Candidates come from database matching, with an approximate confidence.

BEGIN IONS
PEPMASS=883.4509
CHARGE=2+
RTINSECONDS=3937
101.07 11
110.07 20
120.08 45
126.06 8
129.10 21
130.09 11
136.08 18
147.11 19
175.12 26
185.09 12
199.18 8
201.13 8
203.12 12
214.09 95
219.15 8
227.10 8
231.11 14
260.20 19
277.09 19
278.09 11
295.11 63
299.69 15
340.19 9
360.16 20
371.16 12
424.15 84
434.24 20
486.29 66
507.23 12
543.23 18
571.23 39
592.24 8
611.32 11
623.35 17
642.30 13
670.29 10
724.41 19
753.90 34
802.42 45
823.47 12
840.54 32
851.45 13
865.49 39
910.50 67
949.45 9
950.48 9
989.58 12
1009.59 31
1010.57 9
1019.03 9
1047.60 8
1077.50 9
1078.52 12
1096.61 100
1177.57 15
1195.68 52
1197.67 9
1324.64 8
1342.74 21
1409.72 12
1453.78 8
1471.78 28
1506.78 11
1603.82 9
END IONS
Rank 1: FM[Oxidation]EFVSVSVTHPELK
How sure: near certain
Theoretical neutral mass: 1764.8757 Da; Cleavages seen: 10 of 14; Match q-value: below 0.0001; Source protein: Endoplasmic reticulum aminopeptidase 1 (ERAP1, Q9NZ08); Protein positions: 381-395; Precursor neutral mass: 1764.887 Da; Residues whose order the peaks leave open: F1-M2, S6-V7, V9-T10, P12-E13
Peaks accounted for:
mz,ion
147.11,y1
260.20,y2
486.29,y4
623.35,y5
823.47,y7
910.50,y8
1096.61,y10
1195.68,y11
1342.74,y12
1471.78,y13
295.11,b2
424.15,b3
571.23,b4
670.29,b5
129.10,y1-H2O
130.09,y1-NH3
1453.78,y13-H2O
231.11,b2-CH4SO
360.16,b3-CH4SO
507.23,b4-CH4SO
543.23,a4
851.45,prec-CH4SO(2+)
201.13,internal VT
227.10,internal PE
277.09,internal M[Oxidation]E
340.19,internal PEL
110.07,imm H
120.08,imm F

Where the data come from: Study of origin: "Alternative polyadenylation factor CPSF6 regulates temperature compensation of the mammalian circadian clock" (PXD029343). The biological source of the sample is Homo sapiens. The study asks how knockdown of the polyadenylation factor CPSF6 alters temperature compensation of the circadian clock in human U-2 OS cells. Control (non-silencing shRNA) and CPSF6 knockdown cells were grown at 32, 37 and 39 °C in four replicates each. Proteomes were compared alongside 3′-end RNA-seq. The sample: strain: U-2 OS; material: cells. The digest was prepared with trypsin. The peptide ions were fragmented by HCD; the mass spectrometer was Q Exactive HF.